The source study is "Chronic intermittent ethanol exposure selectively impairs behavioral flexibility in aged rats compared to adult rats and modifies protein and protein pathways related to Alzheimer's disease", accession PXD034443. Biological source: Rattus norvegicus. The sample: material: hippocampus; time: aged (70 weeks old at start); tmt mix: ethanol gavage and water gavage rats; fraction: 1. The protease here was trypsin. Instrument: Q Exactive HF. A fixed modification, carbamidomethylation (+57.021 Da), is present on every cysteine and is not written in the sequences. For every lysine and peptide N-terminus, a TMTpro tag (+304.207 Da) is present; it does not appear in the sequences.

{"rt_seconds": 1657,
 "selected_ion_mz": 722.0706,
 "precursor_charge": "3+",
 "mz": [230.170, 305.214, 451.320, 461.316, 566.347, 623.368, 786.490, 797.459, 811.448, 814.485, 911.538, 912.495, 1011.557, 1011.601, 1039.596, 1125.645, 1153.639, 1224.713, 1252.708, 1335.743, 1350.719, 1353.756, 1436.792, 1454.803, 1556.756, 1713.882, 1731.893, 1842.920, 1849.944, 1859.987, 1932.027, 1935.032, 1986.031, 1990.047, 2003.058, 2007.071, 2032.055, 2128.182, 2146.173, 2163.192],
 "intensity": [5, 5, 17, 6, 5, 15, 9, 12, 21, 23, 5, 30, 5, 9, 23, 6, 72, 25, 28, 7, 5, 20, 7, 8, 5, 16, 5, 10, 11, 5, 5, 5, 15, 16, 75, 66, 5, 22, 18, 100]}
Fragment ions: y1 = 451.320; y2 = 566.347; y3 = 623.368; y5 = 811.448; y6 = 912.495; y7 = 1011.557; y10 = 1350.719; b1 = 461.316; b5 = 814.485; b6 = 911.538; b7 = 1039.596; b8 = 1153.639; b9 = 1252.708; b10 = 1353.756; b11 = 1454.803; b14 = 1713.882; b5-NH3 = 797.459; b10-H2O = 1335.743; b11-H2O = 1436.792; a5 = 786.490; a7 = 1011.601; a8 = 1125.645; a9 = 1224.713; tag ion = 305.214
Leading candidate: RPAGQPQNVTTSGDK
Confidence in the match: firm, 99%
PTMs: only the fixed ones
Error: +0.3 ppm
Intensity explained: 51%
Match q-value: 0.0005
Taxon: Rattus norvegicus
Precursor neutral mass: 2163.190 Da
Termini: one end was not made by the enzyme
Residues whose order the peaks leave open: P2-Q5